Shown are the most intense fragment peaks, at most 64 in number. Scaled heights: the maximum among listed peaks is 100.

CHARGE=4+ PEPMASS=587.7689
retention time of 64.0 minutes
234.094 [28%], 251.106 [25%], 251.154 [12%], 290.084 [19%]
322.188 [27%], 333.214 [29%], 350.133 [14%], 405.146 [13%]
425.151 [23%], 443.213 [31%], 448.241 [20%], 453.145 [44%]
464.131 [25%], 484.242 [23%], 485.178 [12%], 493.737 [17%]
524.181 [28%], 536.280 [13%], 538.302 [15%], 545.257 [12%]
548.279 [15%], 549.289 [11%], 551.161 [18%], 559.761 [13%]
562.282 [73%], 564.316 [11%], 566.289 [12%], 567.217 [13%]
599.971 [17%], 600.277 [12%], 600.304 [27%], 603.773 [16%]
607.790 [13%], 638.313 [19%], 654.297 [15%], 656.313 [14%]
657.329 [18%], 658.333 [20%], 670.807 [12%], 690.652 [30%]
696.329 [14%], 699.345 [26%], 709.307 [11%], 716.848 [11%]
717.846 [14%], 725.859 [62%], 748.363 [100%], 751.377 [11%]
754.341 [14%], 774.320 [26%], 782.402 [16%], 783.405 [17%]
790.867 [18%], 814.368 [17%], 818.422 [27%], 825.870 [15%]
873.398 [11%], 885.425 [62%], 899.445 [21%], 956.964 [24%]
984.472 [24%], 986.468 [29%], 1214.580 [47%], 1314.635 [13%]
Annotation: y3 +SVK = 333.214, y4 +D = 448.241, y5 +N = 562.282, y6 +W = 748.363, y7 +H = 885.425, y7^2+ = 443.213, y8 +T = 986.468, y8^2+ = 493.737, y10 +DI = 1214.580, y10^2+ = 607.790, y11^2+ +V = 657.329, y12^2+ +H = 725.859, y12^3+ = 484.242, y13^2+ +L = 782.402, y15^2+ +YA = 899.445, y15^3+ = 599.971, y16^2+ +D = 956.964, y16^3+ = 638.313, y17^3+ +C[Propionamide] = 696.329, y18^3+ +C[Propionamide] = 754.341, b4 = 551.161, y5-NH3 = 545.257, y12-H2O^2+ = 716.848, a2 = 234.094, int. ALH = 322.188, int. DYA = 350.133, int. C[Propionamide]DY = 453.145, int. C[Propionamide]C[Propionamide]D = 464.131, int. C[Propionamide]DYA = 524.181, y15^3+ iso1 = 600.304
Best candidate: SC[Propionamide]C[Propionamide]DYALHVDITHWNDSVK
Assignment confidence: confident
Elemental formula: C101H150N28O33S2 | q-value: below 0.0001 | Organism: Homo sapiens | Precursor neutral mass: 2347.046 Da | Order not shown by the fragments: Y5-A6, D10-I11, S17-K19

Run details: The sample under study is from Homo sapiens. Recorded for this sample: material: cerebral cortex; clinical group: chronic traumatic encephalopathy; extract: sarkosyl-insoluble fraction. Protease for the digest: trypsin. Recorded on timsTOF Pro.